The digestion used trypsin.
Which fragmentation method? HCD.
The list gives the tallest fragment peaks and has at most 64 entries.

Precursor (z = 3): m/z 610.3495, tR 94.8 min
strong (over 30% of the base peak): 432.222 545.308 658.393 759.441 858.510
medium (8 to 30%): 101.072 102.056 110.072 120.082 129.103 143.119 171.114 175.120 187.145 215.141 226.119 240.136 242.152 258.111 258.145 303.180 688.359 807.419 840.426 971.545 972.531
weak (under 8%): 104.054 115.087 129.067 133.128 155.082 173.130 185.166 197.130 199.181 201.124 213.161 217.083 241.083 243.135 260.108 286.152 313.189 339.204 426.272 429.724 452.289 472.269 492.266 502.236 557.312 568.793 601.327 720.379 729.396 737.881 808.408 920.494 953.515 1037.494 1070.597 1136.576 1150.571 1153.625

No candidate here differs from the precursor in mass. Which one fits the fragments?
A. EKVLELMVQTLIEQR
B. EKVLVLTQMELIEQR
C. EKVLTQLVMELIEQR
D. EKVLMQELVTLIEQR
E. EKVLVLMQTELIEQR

D
Number of matched b and y ions: 8 for A, 6 for B, 6 for C, 11 for D and 6 for E.

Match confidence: almost certain
Fragment assignments:
m/z 101.072: Q immonium
m/z 102.056: a1
m/z 104.054: M immonium
m/z 173.130: internal VT-CO
m/z 175.120: y1
m/z 185.166: internal VL-CO
m/z 187.145: internal TL-CO
m/z 197.130: internal TL-H2O
m/z 201.124: internal VT
m/z 213.161: internal VL
m/z 215.141: internal TL
m/z 240.136: b2-H2O
m/z 243.135: internal EL
m/z 258.111: internal QE
m/z 258.145: b2
m/z 260.108: internal MQ
m/z 286.152: y2-NH3
m/z 303.180: y2
m/z 339.204: b3-H2O
m/z 429.724: b7²⁺
m/z 432.222: y3
m/z 452.289: b4-H2O
m/z 502.236: internal LMQE
m/z 545.308: y4
m/z 658.393: y5
m/z 729.396: b6
m/z 759.441: y6
m/z 840.426: b7-H2O
m/z 858.510: y7
m/z 953.515: b8-H2O
m/z 1070.597: b9
m/z 1153.625: b10-H2O